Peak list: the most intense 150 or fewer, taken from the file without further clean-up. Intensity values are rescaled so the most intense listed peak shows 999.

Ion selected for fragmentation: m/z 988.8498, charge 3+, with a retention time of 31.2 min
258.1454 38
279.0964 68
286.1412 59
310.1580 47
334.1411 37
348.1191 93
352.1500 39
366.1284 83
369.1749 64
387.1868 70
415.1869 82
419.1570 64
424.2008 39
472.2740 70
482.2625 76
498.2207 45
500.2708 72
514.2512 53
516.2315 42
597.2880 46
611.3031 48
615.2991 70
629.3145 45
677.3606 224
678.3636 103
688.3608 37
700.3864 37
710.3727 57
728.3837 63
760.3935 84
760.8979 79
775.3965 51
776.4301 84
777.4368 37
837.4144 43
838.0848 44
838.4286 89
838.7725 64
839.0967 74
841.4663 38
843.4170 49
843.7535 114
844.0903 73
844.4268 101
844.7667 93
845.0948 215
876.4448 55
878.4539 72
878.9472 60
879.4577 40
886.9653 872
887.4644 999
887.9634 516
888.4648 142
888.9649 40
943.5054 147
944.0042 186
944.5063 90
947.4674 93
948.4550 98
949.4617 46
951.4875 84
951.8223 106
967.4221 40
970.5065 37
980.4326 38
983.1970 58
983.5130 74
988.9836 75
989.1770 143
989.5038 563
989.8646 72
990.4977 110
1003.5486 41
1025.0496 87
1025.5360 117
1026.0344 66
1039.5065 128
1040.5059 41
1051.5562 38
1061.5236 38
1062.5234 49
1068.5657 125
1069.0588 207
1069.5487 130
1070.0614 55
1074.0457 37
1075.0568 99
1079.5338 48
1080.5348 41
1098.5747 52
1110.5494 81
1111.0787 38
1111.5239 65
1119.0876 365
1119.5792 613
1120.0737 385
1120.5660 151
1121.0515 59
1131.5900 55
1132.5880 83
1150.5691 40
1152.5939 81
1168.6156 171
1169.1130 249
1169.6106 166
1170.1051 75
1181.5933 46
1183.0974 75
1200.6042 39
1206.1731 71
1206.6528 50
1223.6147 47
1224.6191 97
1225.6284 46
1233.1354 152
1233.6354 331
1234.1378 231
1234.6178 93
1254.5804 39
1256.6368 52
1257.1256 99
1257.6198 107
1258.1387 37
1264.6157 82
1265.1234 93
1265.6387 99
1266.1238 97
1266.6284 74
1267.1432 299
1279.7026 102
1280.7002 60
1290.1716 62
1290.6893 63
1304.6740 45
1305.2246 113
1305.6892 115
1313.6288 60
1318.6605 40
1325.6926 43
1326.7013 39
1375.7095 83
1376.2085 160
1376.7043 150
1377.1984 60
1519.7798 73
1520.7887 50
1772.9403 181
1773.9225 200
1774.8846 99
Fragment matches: 841.4663 y7, 970.5065 y8 +E, 1098.5747 y9 +Q, 1325.6926 y11 +NL, 1519.7798 y13 +GH, 760.3935 y13++, 838.4286 y15++ +GV, 1772.9403 y16 +P, 886.9653 y16++, 943.5054 y17++ +I, 1025.0496 y18++ +Y, 1068.5657 y19++ +S, 1119.0876 y20++ +T, 1168.6156 y21++ +V, 1233.1354 y22++ +E, 1375.7095 y25++ +N(+0.98)GI, 387.1868 b4, 500.2708 b5 +I, 629.3145 b6 +E, 728.3837 b7 +V, 1079.5338 b10 +TSY, 1062.5234 b20++, 878.4539 y16-NH3++, 1110.5494 y20-NH3++, 1224.6191 y22-NH3++, 369.1749 b4-H2O, 482.2625 b5-H2O, 611.3031 b6-H2O, 710.3727 b7-H2O, 1061.5236 b10-H2O, 472.2740 a5, 700.3864 a7, 286.1412 internal N(+0.98)GI, 334.1411 internal TSY-H2O, 352.1500 internal TSY, 760.8979 y13++ iso1, 887.4644 y16++ iso1, 887.9634 y16++ iso2, 888.4648 y16++ iso3, 944.0042 y17++ iso1, 944.5063 y17++ iso2, 1069.0588 y19++ iso1, 1080.5348 b10 iso1, 1169.1130 y21++ iso1, 1169.6106 y21++ iso2, 1170.1051 y21++ iso3, 1233.6354 y22++ iso1, 1234.1378 y22++ iso2, 1326.7013 y11 iso1, 1376.2085 y25++ iso1, 1376.7043 y25++ iso2, 1377.1984 y25++ iso3, 1520.7887 y13 iso1
Proposed sequence: LTN(+0.98)GIEVTSYIPGVGHNLQEHSVVMIR
Estimated probability: 90%
Other contenders: none in contention
PTMs: deamidation on N3; Chemical formula: C130H210N36O41S; Theoretical neutral mass: 2963.5175 Da; Error: +3.4 ppm; Share of listed intensity explained: 46%; Backbone bonds with an ion: 15 of 26; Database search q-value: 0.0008; Protein match: Small ribosomal subunit protein uS12 (rpsL, Q8KRD1); Measured neutral mass: 2963.528 Da; Stretches of unproven order: L1-T2, N3-G4, G13-V14, G15-H16, N17-L18, H21-R27

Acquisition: Species: Myxococcus xanthus. The study asks how the diguanylate cyclase DmxA is recruited to the cell division site in Myxococcus xanthus and how its cytokinesis-timed c-di-GMP burst yields phenotypically similar daughter cells. Proximity labelling with miniTurbo-tagged baits (DmxA, FtsK) versus an sfGFP-miniTurbo control was used in cephalexin-treated cells to find divisome partners. Experimental condition: material: cells; treatment: biotin 100 µM and cephalexin 35 µg/ml; time: 4 h; medium: 1% CTT liquid medium; extract: streptavidin enrichment of biotinylated proteins, on-bead tryptic digest. Protease used: trypsin. Instrument: Orbitrap Exploris 480 (fragmentation by HCD).